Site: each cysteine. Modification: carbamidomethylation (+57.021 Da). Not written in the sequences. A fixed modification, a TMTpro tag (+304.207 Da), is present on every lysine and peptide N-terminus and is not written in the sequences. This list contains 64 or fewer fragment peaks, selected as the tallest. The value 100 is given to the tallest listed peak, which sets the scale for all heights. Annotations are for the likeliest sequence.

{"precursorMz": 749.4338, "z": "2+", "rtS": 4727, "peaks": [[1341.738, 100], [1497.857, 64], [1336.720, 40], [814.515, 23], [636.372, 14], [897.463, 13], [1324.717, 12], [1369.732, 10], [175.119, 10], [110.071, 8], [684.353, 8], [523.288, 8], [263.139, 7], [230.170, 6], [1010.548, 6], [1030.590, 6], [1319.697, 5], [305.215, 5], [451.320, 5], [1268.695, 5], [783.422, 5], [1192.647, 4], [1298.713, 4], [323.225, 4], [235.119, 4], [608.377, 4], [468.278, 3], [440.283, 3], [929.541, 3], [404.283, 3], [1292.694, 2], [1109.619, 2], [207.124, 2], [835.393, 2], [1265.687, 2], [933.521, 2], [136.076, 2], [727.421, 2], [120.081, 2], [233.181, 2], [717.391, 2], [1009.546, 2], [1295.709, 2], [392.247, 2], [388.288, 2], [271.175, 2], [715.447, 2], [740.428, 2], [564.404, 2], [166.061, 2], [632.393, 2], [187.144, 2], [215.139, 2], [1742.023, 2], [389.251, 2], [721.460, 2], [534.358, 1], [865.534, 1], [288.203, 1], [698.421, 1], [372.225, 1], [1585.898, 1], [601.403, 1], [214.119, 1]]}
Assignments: y1 = 175.119, y2 = 288.203, y3 = 389.251, y5 = 601.403, y6 = 715.447, y7 = 814.515, y8 = 929.541, y9 = 1030.590, b1 = 468.278, b3 = 684.353, b4 = 783.422, b5 = 897.463, b6 = 1010.548, b7 = 1109.619, y2-NH3 = 271.175, y3-NH3 = 372.225, y6-NH3 = 698.421, b8-H2O = 1192.647, a1 = 440.283, precursor-H2O²⁺ = 740.428, precursor = 1497.857, imm Y = 136.076, tag ion = 305.215
Potential peptides:
1. YTDVNIVTIR - 99%
PTMs: only the fixed ones | Monoisotopic mass: 1496.8523 Da | Bond coverage: 9 of 9 | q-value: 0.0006 | From protein: Isocitrate dehydrogenase [NAD] subunit alpha, mitochondrial (Idh3a, Q99NA5) | Organism: Rattus norvegicus | Measured neutral mass: 1496.853 Da | Stretches of unproven order: none

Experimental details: Sample origin: Rattus norvegicus. Sample conditions: material: hippocampus; time: young adult (8 weeks old at start); tmt mix: ethanol gavage and water gavage rats; fraction: 3. Protein digestion was performed with trypsin. Mass spectrometer used: Q Exactive HF.